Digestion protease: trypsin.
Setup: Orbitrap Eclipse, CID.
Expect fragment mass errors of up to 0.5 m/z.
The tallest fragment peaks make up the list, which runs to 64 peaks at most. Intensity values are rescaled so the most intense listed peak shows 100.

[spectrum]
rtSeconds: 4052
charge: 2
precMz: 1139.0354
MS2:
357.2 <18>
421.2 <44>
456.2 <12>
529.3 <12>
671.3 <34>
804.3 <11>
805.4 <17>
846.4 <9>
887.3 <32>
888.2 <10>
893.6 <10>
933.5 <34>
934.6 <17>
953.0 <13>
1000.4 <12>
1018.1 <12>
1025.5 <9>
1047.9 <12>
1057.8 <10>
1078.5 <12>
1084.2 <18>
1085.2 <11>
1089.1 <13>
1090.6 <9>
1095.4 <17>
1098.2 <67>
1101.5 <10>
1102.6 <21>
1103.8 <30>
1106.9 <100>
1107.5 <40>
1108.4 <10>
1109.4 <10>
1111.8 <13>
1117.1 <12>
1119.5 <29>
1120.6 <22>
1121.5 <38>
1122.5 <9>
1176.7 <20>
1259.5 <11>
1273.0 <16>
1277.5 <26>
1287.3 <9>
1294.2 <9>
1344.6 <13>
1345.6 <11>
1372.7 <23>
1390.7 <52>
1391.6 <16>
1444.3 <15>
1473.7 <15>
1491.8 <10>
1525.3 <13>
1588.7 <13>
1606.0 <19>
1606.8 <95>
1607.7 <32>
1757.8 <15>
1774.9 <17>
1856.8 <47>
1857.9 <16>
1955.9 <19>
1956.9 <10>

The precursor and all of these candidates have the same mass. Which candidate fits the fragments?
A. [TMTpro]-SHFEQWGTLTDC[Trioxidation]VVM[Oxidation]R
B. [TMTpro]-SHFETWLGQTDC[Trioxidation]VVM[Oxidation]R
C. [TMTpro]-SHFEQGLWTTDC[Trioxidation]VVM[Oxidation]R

Option A, [TMTpro]-SHFEQWGTLTDC[Trioxidation]VVM[Oxidation]R. Matched b and y ions: 19 for A, 12 for B and 16 for C.

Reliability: 90%
Fragment annotation:
1606.8,b11
1390.7,b9
1856.8,b13
421.2,y3
933.5,b5
671.3,y5
887.3,y7
1607.7,b11 isotope
1119.5,b6
1277.5,b8
1372.7,b9-18
1120.6,b6 isotope
1102.6,b6-17
1176.7,b7
1955.9,b14
805.4,b4
934.6,b5 isotope
1857.9,b13 isotope
1391.6,b9 isotope
1757.8,b12
1473.7,b10-18
1344.6,y11
1588.7,b11-18
529.3,b2
1000.4,y8
1259.5,b8-18
1345.6,y11 isotope
888.2,y7 isotope
1491.8,b10
1101.5,b6-18 or y9
1956.9,b14 isotope